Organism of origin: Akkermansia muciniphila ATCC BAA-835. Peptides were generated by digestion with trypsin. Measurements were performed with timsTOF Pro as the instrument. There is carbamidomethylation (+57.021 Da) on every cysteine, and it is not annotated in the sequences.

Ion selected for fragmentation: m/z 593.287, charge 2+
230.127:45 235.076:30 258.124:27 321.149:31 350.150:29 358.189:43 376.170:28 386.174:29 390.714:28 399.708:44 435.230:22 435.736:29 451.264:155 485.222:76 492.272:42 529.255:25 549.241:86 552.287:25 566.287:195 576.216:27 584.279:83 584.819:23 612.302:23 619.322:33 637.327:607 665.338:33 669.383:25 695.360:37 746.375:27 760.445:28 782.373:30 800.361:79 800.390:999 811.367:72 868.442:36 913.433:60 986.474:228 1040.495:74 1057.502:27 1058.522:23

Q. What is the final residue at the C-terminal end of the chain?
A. R, arginine.

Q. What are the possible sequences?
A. GAAWYADLYR, probability 99%

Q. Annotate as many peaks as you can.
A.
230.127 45 int AW-CO
235.076 30 n/a
258.124 27 int AW
321.149 31 y2-NH3
350.150 29 int WY
358.189 43 n/a
376.170 28 n/a
386.174 29 n/a
390.714 28 n/a
399.708 44 n/a
435.230 22 n/a
435.736 29 n/a
451.264 155 y3
485.222 76 y7-NH3²⁺
492.272 42 n/a
529.255 25 y8²⁺
549.241 86 b5
552.287 25 n/a
566.287 195 y4
576.216 27 n/a
584.279 83 p-H2O²⁺
584.819 23 n/a
612.302 23 n/a
619.322 33 y5-H2O
637.327 607 y5
665.338 33 n/a
669.383 25 n/a
695.360 37 n/a
746.375 27 n/a
760.445 28 n/a
782.373 30 y6-H2O
800.361 79 n/a
800.390 999 y6
811.367 72 n/a
868.442 36 n/a
913.433 60 n/a
986.474 228 y7
1040.495 74 n/a
1057.502 27 y8
1058.522 23 n/a